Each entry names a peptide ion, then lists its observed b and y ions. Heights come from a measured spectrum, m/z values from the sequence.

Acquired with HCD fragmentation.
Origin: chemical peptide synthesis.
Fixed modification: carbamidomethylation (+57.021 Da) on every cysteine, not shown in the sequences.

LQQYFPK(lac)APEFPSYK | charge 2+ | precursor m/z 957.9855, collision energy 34
| 147.113 | 314 | [y1]
| 242.150 | 648 | [b2]
| 310.176 | 89 | [y2]
| 370.208 | 386 | [b3]
| 494.261 | 629 | [y4]
| 533.272 | 103 | [b4]
| 618.319 | 180 | [y10 2+]
| 641.329 | 274 | [y5]
| 867.425 | 999 | [y7]
| 938.462 | 301 | [y8]
| 1138.578 | 102 | [y9]
| 1235.631 | 970 | [y10]
| 1382.699 | 281 | [y11]
| 1673.821 | 75 | [y13]

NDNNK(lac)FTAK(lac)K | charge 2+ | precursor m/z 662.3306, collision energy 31
| 147.113 | 999 | [y1]
| 230.077 | 719 | [b2]
| 344.120 | 144 | [b3]
| 347.229 | 757 | [y2]
| 418.266 | 507 | [y3]
| 458.163 | 67 | [b4]
| 490.774 | 81 | [y7 2+]
| 519.314 | 762 | [y4]
| 658.279 | 210 | [b5]
| 666.382 | 751 | [y5]
| 805.348 | 31 | [b6]
| 866.498 | 147 | [y6]
| 980.541 | 270 | [y7]
| 1209.611 | 32 | [y9]

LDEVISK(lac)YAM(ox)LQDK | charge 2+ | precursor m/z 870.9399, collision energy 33
| 147.113 | 211 | [y1]
| 229.118 | 807 | [b2]
| 262.140 | 116 | [y2]
| 358.161 | 999 | [b3]
| 390.198 | 107 | [y3]
| 429.234 | 271 | [b7 2+]
| 457.229 | 382 | [b4]
| 503.282 | 184 | [y4]
| 650.318 | 133 | [y5]
| 657.345 | 179 | [b6]
| 721.355 | 257 | [y6]
| 884.418 | 367 | [y7]
| 1020.525 | 99 | [b8]
| 1084.534 | 211 | [y8]
| 1171.566 | 582 | [y9]
| 1284.650 | 321 | [y10]
| 1383.719 | 55 | [y11]

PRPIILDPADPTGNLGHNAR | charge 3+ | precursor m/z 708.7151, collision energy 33
| 175.119 | 128 | [y1]
| 246.156 | 42 | [y2]
| 249.133 | 16 | [y4 2+]
| 254.161 | 111 | [b2]
| 277.643 | 18 | [y5 2+]
| 334.185 | 21 | [y6 2+]
| 345.737 | 23 | [b6 2+]
| 360.199 | 72 | [y3]
| 391.207 | 18 | [y7 2+]
| 403.250 | 140 | [b7 2+]
| 419.718 | 56 | [y8 2+]
| 451.777 | 43 | [b8 2+]
| 464.298 | 71 | [b4]
| 470.241 | 57 | [y9 2+]
| 487.295 | 14 | [b9 2+]
| 497.258 | 65 | [y4]
| 518.768 | 455 | [y10 2+]
| 544.809 | 45 | [b10 2+]
| 554.279 | 335 | [y5]
| 576.281 | 47 | [y11 2+]
| 577.382 | 140 | [b5]
| 660.326 | 83 | [y13 2+]
| 667.363 | 107 | [y6]
| 690.466 | 120 | [b6]
| 774.382 | 24 | [y15 2+]
| 781.406 | 100 | [y7]
| 805.493 | 999 | [b7]
| 838.428 | 300 | [y8]
| 939.476 | 201 | [y9]
| 973.583 | 131 | [b9]
| 1036.528 | 597 | [y10]
| 1088.610 | 592 | [b10]
| 1151.555 | 132 | [y11]
| 1222.592 | 24 | [y12]
| 1319.645 | 37 | [y13]
| 1457.775 | 11 | [b14]

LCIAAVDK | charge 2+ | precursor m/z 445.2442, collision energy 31
| 147.113 | 415 | [y1]
| 262.140 | 353 | [y2]
| 274.122 | 754 | [b2]
| 361.208 | 246 | [y3]
| 387.206 | 77 | [b3]
| 388.702 | 127 | [y7 2+]
| 432.245 | 241 | [y4]
| 458.243 | 3 | [b4]
| 503.282 | 673 | [y5]
| 529.280 | 11 | [b5]
| 616.366 | 999 | [y6]
| 776.397 | 509 | [y7]

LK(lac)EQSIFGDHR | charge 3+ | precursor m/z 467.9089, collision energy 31
| 156.593 | 8 | [y2 2+]
| 175.119 | 839 | [y1]
| 214.106 | 40 | [y3 2+]
| 242.617 | 42 | [y4 2+]
| 286.158 | 41 | [b4 2+]
| 312.178 | 999 | [y2]
| 314.207 | 176 | [b2]
| 316.151 | 423 | [y5 2+]
| 329.674 | 38 | [b5 2+]
| 372.693 | 28 | [y6 2+]
| 416.209 | 36 | [y7 2+]
| 427.205 | 134 | [y3]
| 443.250 | 201 | [b3]
| 484.226 | 372 | [y4]
| 571.309 | 138 | [b4]
| 631.295 | 639 | [y5]
| 644.818 | 38 | [y10 2+]
| 658.341 | 266 | [b5]
| 744.379 | 56 | [y6]
| 771.425 | 21 | [b6]
| 831.411 | 104 | [y7]
| 959.469 | 45 | [y8]

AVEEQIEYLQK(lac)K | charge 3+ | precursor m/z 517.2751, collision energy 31
| 147.113 | 612 | [y1]
| 171.113 | 759 | [b2]
| 300.155 | 378 | [b3]
| 347.229 | 729 | [y2]
| 376.221 | 69 | [y5 2+]
| 429.198 | 310 | [b4]
| 475.287 | 615 | [y3]
| 557.257 | 373 | [b5]
| 588.372 | 648 | [y4]
| 670.341 | 225 | [b6]
| 751.435 | 999 | [y5]
| 799.383 | 109 | [b7]
| 880.477 | 266 | [y6]
| 962.447 | 56 | [b8]
| 993.562 | 146 | [y7]
| 1121.620 | 28 | [y8]
| 1250.663 | 9 | [y9]

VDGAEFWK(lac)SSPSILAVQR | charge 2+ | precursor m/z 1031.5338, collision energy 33
| 175.119 | 199 | [y1]
| 272.124 | 100 | [b3]
| 303.178 | 87 | [y2]
| 343.161 | 64 | [b4]
| 402.246 | 71 | [y3]
| 473.283 | 146 | [y4]
| 586.367 | 132 | [y5]
| 619.272 | 64 | [b6]
| 805.352 | 71 | [b7]
| 883.536 | 553 | [y8]
| 970.568 | 486 | [y9]
| 1005.468 | 44 | [b8]
| 1057.600 | 999 | [y10]
| 1257.716 | 722 | [y11]
| 1443.795 | 413 | [y12]
| 1590.864 | 215 | [y13]